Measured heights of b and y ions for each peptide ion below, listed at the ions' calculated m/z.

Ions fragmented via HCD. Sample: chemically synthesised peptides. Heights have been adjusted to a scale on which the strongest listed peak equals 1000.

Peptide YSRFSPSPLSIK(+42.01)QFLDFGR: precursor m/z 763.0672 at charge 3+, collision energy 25
1405.747,90 (b12); 1252.668,680 (y10); 1235.642,430 (b11); 1165.636,290 (y9);
1122.558,330 (b10); 1052.552,1000 (y8); 1035.526,510 (b9); 954.996,80 (b16^2+);
897.483,260 (b15^2+); 882.447,940 (y7); 840.941,350 (b14^2+); 825.389,480 (b7);
767.407,240 (b13^2+); 754.388,860 (y6); 731.906,280 (y12^2+); 703.377,320 (b12^2+);
641.304,60 (b5); 626.838,330 (y10^2+); 607.320,500 (y5); 583.322,170 (y9^2+);
561.783,390 (b10^2+); 526.780,470 (y8^2+); 518.267,270 (b9^2+); 494.236,470 (y4);
461.725,290 (b8^2+); 441.727,60 (y7^2+); 379.209,360 (y3); 251.103,60 (b2);
232.140,210 (y2)

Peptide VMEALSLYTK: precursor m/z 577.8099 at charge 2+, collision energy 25
1055.544,160 (y9); 924.504,1000 (y8); 795.461,330 (y7); 724.424,200 (y6);
611.340,230 (y5); 544.280,30 (b5); 528.276,120 (y9^2+); 524.308,50 (y4);
462.755,10 (y8^2+); 431.196,60 (b4); 411.224,70 (y3); 360.159,120 (b3);
248.160,40 (y2); 231.116,400 (b2); 147.113,20 (y1)

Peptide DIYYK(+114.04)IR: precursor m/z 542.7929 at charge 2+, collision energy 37
856.468,1000 (y5); 693.404,860 (y4); 530.341,480 (y3); 428.737,30 (y5^2+);
392.182,30 (b3); 347.206,50 (y4^2+); 288.203,130 (y2); 229.118,160 (b2);
175.119,260 (y1)

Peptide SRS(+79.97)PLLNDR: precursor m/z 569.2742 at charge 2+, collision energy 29
963.430,170 (b8); 894.408,50 (y7); 848.403,40 (b7); 734.360,60 (b6);
727.410,1000 (y6); 630.357,30 (y5); 621.276,60 (b5); 525.758,20 (y8^2+);
517.273,110 (y4); 411.139,510 (b3); 404.189,100 (y3); 364.208,10 (y6^2+);
290.146,20 (y2); 244.140,100 (b2); 175.119,340 (y1)

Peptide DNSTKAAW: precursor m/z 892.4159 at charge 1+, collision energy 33
777.389,40 (y7); 688.326,510 (b7); 663.346,50 (y6); 617.289,1000 (b6);
576.314,100 (y5); 546.252,160 (b5); 475.266,360 (y4); 418.157,200 (b4);
347.171,10 (y3); 317.109,220 (b3); 276.134,50 (y2); 230.077,460 (b2);
205.097,60 (y1)

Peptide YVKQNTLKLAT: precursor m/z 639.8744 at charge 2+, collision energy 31
1016.610,770 (y9); 975.562,360 (b8); 888.515,290 (y8); 847.467,840 (b7);
760.456,260 (y7); 734.383,260 (b6); 646.413,100 (y6); 633.336,180 (b5);
580.345,700 (b10^2+); 558.343,260 (y10^2+); 544.827,750 (b9^2+); 519.293,420 (b4);
508.809,1000 (y9^2+); 488.285,230 (b8^2+); 432.282,600 (y4); 391.234,100 (b3);
304.187,90 (y3); 263.139,710 (b2); 191.103,280 (y2); 120.066,360 (y1)

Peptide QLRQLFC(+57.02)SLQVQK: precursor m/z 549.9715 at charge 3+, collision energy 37
1033.525,70 (b8); 862.445,320 (y7); 786.462,250 (b6); 702.414,410 (y6);
639.394,530 (b5); 615.382,190 (y5); 526.310,380 (b4); 502.298,200 (y4);
398.251,170 (b3); 393.735,50 (b6^2+); 374.240,250 (y3); 320.200,50 (b5^2+);
275.171,220 (y2); 263.658,100 (b4^2+); 242.150,190 (b2); 147.113,1000 (y1)

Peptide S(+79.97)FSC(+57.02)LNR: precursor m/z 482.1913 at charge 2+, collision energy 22
649.309,1000 (y5); 562.277,570 (y4); 402.246,290 (y3); 402.106,90 (b3);
325.158,30 (y5^2+); 315.074,270 (b2); 289.162,250 (y2); 175.119,140 (y1)

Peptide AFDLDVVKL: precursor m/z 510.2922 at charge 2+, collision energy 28
948.540,100 (y8); 801.472,1000 (y7); 760.388,20 (b7); 686.445,230 (y6);
661.319,70 (b6); 573.361,230 (y5); 562.251,40 (b5); 474.774,50 (y8^2+);
458.334,70 (y4); 359.265,110 (y3); 334.140,270 (b3); 260.197,300 (y2);
219.113,270 (b2); 132.102,40 (y1)

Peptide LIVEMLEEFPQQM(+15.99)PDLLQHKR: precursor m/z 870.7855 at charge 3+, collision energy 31
1653.853,20 (y13); 1506.785,220 (y12); 1409.732,20 (y11); 1281.673,70 (y10);
1201.617,20 (b10); 1192.590,110 (y19^2+); 1153.615,140 (y9); 1143.056,120 (y18^2+);
1104.565,20 (b9); 1078.535,70 (y17^2+); 1013.015,160 (y16^2+); 1006.579,790 (y8);
957.496,60 (b8); 956.473,160 (y15^2+); 909.526,50 (y7); 891.951,60 (y14^2+);
828.454,80 (b7); 827.430,290 (y13^2+); 794.500,350 (y6); 753.896,790 (y12^2+);
705.370,30 (y11^2+); 699.411,30 (b6); 681.415,140 (y5); 641.340,30 (y10^2+);
586.327,130 (b5); 577.311,40 (y9^2+); 568.331,230 (y4); 503.793,70 (y8^2+);
455.286,190 (b4); 440.273,220 (y3); 397.753,30 (y6^2+); 326.244,160 (b3);
303.214,120 (y2); 227.175,1000 (b2); 175.119,300 (y1)

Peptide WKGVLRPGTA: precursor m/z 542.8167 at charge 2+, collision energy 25
898.547,40 (y9); 770.452,1000 (y8); 740.457,30 (b6); 713.430,40 (y7);
614.362,130 (y6); 584.355,10 (b5); 501.278,30 (y5); 498.293,10 (b9^2+);
471.271,50 (b4); 449.777,170 (y9^2+); 372.203,20 (b3); 345.177,40 (y4);
315.182,190 (b2)

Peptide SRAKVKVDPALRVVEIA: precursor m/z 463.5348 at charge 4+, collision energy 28
884.531,20 (b8); 824.996,180 (b15^2+); 588.700,70 (y16^3+); 588.028,180 (b16^3+);
550.333,1000 (b15^3+); 526.814,10 (b10^2+); 507.319,120 (b14^3+); 474.296,30 (b13^3+);
443.272,120 (b4); 442.769,300 (b8^2+); 441.274,10 (b12^3+); 385.256,40 (b7^2+);
335.722,30 (b6^2+); 203.139,30 (y2)